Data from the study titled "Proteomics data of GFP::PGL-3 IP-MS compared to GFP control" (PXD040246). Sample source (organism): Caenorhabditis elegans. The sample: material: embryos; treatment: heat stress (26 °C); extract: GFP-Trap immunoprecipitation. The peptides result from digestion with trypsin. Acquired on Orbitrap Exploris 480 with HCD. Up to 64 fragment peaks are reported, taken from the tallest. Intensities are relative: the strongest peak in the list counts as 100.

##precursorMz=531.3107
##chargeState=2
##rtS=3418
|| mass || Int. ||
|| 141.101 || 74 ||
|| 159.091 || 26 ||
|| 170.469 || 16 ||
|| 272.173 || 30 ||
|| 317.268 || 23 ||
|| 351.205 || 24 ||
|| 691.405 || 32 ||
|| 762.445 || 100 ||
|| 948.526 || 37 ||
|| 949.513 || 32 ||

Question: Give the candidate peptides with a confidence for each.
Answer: IWANLLGFK, 0.99

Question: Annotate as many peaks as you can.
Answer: 762.445: y7+; 948.526: y8+; 691.405: y6+; 272.173: a2+; 159.091: imm W; 351.205: y3+

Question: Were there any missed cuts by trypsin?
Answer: It has none.

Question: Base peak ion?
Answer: m/z 762.445 represents y7+, namely the last 7 residues (ANLLGFK), charge 1+.